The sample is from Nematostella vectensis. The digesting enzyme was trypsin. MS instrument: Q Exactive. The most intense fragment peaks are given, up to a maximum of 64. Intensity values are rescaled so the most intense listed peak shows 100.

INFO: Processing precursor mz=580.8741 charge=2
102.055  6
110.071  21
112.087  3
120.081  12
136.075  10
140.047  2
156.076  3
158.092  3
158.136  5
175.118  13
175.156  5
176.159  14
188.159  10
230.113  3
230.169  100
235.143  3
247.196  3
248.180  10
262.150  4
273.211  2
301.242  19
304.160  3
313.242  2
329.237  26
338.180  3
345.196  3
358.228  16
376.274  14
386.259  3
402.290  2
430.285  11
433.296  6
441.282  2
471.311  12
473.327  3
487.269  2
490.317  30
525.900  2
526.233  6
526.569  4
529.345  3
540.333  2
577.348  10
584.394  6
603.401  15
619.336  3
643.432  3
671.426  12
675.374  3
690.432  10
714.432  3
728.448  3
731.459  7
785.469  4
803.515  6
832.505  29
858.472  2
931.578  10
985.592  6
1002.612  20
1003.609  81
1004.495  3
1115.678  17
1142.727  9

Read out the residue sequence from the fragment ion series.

Precursor record: m/z 580.8741 | charge 2+ | neutral mass 1159.734 Da.

The y series goes from the C-terminus, and its starting value is water plus a proton (19.018):
y1 376.274: +357.256 = K(+229.16)
y2 433.296: +57.022 = G
y3 490.317: +57.021 = G
y4 603.401: +113.084 = L/I
y5 731.459: +128.058 = Q
y6 832.505: +101.046 = T
From the last y ion up to MH+: 328.24 = V with the terminal +229.16

Beginning at a proton (1.007), read the b ions from the N-terminus:
b1 329.237: +328.230 = V with the terminal +229.16
b2 430.285: +101.048 = T
b4 671.426: +241.141 = possibly L/I + Q (order not shown)
b5 728.448: +57.022 = G
b6 785.469: +57.021 = G
Final b -> MH+ less water: 357.26 = K(+229.16)

Match: [TMT6plex]-VTQLGGK[TMT6plex], calculated mass 1159.733 Da. Telling L from I takes more than these masses.

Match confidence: almost certain, 99%
Assignments: intact tag 230.17, a1 301.24, b1 329.24, y1 376.27, a2 402.29, b2 430.29, y2 433.30, y3 490.32, b3-18 540.33, y4 603.40, a4 643.43, b4 671.43, y5-17 714.43, b5 728.45, y5 731.46, b6 785.47, y6 832.51